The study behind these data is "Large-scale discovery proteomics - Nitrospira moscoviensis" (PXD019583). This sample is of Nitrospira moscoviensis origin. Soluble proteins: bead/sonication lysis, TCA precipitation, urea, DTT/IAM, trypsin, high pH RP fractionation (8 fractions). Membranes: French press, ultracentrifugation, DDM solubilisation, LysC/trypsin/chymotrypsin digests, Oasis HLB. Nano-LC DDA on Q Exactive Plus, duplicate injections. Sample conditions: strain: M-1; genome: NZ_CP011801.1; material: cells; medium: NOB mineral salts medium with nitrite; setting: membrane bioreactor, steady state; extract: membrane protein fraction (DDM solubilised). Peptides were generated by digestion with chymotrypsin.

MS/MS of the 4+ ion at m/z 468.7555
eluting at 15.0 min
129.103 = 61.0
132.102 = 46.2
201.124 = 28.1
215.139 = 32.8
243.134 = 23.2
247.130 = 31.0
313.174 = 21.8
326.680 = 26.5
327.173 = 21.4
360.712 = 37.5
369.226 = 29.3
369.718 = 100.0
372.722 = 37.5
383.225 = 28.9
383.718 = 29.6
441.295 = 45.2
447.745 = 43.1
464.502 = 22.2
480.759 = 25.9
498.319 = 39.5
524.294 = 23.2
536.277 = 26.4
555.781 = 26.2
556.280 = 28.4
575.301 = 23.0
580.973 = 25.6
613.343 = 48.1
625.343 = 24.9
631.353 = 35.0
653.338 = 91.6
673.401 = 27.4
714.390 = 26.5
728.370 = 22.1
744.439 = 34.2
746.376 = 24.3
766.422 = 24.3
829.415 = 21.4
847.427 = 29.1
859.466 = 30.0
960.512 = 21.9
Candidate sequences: {"QKRAGELETDAARAKDL": 0.90}
Formula: C77H134N26O28
Mass error: +3.6 ppm
Matched intensity: 54%
Backbone bonds with an ion: 6 of 16
Source protein: OmpA-like domain-containing protein (NITMOv2_2507, A0A0K2GD97)
Precursor neutral mass: 1870.993 Da
Order taken from the database: Q1-E8, A12-K15
Peak labels:
- 132.102: y1
- 215.139: int EL-CO
- 243.134: int EL
- 247.130: y2
- 326.680: b6-H2O++
- 327.173: b6-NH3++
- 372.722: y7++
- 383.225: b7-H2O++
- 383.718: b7-NH3++
- 447.745: b8-H2O++
- 464.502: prec-NH3++++
- 480.759: y9++
- 524.294: b5-NH3
- 536.277: y10-H2O++
- 555.781: b10-H2O++
- 556.280: b10-NH3++
- 580.973: b16+++
- 653.338: b6-NH3
- 673.401: y6
- 744.439: y7
- 766.422: b7-NH3
- 859.466: y8
- 960.512: y9